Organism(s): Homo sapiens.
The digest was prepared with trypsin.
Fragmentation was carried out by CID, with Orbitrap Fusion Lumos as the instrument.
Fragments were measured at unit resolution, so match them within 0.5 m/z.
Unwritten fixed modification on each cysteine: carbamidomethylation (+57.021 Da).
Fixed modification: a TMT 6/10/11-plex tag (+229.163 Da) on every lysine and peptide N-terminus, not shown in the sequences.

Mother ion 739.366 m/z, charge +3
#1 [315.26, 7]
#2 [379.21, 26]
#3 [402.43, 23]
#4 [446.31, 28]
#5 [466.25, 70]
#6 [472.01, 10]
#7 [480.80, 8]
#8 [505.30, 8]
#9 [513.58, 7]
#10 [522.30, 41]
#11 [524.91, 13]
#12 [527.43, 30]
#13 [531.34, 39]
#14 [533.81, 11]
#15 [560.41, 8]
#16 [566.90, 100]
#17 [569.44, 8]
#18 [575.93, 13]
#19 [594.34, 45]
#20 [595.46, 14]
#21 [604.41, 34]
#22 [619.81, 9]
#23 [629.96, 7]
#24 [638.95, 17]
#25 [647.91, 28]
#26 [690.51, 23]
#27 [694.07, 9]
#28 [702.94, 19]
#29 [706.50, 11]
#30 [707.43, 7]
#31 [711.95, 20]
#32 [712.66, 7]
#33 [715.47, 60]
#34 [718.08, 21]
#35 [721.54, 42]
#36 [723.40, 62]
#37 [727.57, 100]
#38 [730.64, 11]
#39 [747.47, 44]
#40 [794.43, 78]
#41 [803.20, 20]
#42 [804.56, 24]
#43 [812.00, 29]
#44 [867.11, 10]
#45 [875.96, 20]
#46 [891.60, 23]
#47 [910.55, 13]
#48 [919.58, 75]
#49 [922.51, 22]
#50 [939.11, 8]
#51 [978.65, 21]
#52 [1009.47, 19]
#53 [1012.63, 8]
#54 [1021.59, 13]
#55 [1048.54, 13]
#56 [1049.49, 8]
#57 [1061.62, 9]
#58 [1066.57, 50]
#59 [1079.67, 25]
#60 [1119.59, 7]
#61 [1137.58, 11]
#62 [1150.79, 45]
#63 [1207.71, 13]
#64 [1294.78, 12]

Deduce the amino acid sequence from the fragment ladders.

In neutral form, the 3+ precursor at m/z 739.366 has a mass of 2215.076 Da.

y ladder from the C-terminus, baseline water + proton = 19.018:
y? 379.21: +360.19 = a gap, not read here
y? 466.25: +87.04 = S
y? 594.34: +128.09 = Q
y? 723.40: +129.06 = E
y? 794.43: +71.03 = A
y? 922.51: +128.08 = Q
y? 1009.47: +86.96 = S
y? 1066.57: +57.10 = G
y? 1137.58: +71.01 = A
Subtracting the last y ion from MH+: 1078.50 = a gap, not read here

b ladder from the N-terminus, baseline proton = 1.007:
b? 527.43: +526.42 = a gap (could be C(+57.02) + H, after taking off the terminal +229.16, in either order)
b? 690.51: +163.08 = Y
b? 804.56: +114.05 = N
b? 891.60: +87.04 = S
b? 978.65: +87.05 = S
b? 1079.67: +101.02 = T
b? 1150.79: +71.12 = A
b? 1207.71: +56.92 = G
b? 1294.78: +87.07 = S

What the steps support is [526.42]YNSSTAGSQAEQS[360.19]; they leave the rest open.

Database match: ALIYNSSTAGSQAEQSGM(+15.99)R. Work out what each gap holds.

526.42 = (+229.16)-ALI (calculated 526.368)
360.19 = GM(+15.99)R (calculated 360.158)
Calculated mass 2215.074 Da; observed 2215.076 Da.

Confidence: very strong, 99%
Explained peaks:
y3 379.21
y4 466.25
y9^2 505.30
y10-H2O^2 524.91
b3 527.43
y10^2 533.81
y11-H2O^2 560.41
b9-H2O^2 566.90
y11^2 569.44
b9^2 575.93
y5 594.34
y5 M+1 595.46
b10^2 604.41
y12^2 619.81
b11-H2O^2 638.95
b11^2 647.91
b4 690.51
b12-H2O^2 702.94
b12^2 711.95
y6 723.40
b13^2 747.47
y7 794.43
b14-H2O^2 803.20
b5 804.56
b14^2 812.00
b15-H2O^2 867.11
b15^2 875.96
b6 891.60
b16-H2O^2 910.55
b16^2 919.58
y8 922.51
b17-H2O^2 939.11
b7 978.65
y9 1009.47
b18-H2O^2 1012.63
b18^2 1021.59
y10-H2O 1048.54
y10-H2O M+1 1049.49
b8-H2O 1061.62
y10 1066.57
b8 1079.67
y11-H2O 1119.59
y11 1137.58
b9 1150.79
b10 1207.71
b11 1294.78